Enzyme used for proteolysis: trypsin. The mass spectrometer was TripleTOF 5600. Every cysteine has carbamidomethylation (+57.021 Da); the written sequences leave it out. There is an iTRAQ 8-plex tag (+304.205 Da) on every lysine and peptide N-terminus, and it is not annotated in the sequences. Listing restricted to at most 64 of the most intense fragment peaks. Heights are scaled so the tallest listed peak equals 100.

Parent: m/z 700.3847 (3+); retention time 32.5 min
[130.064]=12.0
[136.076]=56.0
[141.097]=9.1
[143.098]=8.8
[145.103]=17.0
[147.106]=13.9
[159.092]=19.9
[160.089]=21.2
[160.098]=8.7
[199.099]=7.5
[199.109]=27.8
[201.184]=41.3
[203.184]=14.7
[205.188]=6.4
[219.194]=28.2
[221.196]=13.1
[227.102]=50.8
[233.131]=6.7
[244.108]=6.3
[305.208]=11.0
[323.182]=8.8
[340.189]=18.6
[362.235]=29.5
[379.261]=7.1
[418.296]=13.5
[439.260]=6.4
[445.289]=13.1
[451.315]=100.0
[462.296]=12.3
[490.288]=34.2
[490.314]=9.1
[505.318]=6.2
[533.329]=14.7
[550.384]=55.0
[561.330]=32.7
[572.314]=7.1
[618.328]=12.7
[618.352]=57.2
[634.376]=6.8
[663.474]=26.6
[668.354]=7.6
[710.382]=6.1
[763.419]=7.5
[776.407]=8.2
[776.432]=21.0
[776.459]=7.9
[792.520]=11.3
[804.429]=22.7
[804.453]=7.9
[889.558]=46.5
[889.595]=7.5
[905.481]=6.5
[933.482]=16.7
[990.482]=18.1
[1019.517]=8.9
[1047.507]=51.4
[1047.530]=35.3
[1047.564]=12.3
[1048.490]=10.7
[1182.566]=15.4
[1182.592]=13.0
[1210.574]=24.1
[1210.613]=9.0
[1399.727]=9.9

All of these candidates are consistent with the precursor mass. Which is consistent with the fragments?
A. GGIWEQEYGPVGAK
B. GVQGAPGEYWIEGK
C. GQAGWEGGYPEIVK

Choice C, GQAGWEGGYPEIVK.

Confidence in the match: 99%
Assignments:
- immonium Y, 136.076
- immonium W, 159.092
- internal PE-CO, 199.109
- internal PE, 227.102
- internal GW, 244.108
- internal PEI, 340.189
- b1, 362.235
- y5 2+, 445.289
- y1, 451.315
- a2, 462.296
- b2, 490.288
- a3, 533.329
- y2, 550.384
- b3, 561.330
- b4, 618.352
- y3, 663.474
- a5, 776.432
- y4, 792.520
- b5, 804.429
- y5, 889.558
- a6, 905.481
- b6, 933.482
- b7, 990.482
- a8, 1019.517
- b8, 1047.507
- b9, 1210.574